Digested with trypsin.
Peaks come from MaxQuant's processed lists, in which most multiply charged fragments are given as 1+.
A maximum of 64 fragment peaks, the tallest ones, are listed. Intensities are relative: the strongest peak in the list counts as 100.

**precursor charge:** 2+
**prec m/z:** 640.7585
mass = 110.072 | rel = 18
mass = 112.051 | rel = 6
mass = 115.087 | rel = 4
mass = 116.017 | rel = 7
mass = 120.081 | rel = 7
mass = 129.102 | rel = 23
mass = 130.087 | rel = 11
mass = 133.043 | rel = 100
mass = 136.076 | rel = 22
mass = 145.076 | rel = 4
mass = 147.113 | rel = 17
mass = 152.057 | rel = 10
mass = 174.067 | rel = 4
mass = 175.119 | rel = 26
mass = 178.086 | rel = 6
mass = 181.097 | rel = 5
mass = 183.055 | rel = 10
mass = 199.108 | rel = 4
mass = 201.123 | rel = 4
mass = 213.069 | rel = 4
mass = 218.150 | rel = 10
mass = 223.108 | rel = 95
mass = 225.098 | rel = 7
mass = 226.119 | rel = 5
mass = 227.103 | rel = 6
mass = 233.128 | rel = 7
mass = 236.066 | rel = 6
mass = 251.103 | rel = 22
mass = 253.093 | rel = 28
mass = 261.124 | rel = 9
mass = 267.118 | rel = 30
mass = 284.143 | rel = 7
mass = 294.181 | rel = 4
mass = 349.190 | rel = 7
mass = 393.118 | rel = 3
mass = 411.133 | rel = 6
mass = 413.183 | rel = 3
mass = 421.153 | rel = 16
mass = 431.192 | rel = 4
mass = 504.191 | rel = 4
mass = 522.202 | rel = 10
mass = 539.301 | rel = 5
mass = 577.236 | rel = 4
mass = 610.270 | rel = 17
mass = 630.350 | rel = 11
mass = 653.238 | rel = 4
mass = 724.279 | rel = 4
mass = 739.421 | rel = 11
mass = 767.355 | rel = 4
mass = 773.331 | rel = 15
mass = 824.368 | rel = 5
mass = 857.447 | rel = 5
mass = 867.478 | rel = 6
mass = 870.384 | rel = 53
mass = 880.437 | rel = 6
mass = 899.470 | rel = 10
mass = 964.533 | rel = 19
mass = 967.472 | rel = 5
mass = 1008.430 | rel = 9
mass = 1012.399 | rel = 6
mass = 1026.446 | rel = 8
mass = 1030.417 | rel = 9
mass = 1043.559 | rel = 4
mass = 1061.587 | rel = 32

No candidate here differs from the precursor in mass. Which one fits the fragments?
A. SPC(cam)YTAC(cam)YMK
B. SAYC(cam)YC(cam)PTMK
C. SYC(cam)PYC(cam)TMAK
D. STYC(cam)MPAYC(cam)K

C

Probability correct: 99%
Peak identities: 147.113 -> y1 | 218.150 -> y2 | 349.190 -> y3 | 610.270 -> y5 | 773.331 -> y6 | 870.384 -> y7 | 1030.417 -> y8 | 251.103 -> b2 | 411.133 -> b3 | 129.102 -> y1-H2O | 130.087 -> y1-NH3 | 201.123 -> y2-NH3 | 1012.399 -> y8-H2O | 653.238 -> b5-H2O | 223.108 -> a2 | 421.153 -> int YC(cam)P | 522.202 -> int PYC(cam)T | 724.279 -> int PYC(cam)TMA | 133.043 -> imm(C(cam)) | 136.076 -> imm(Y)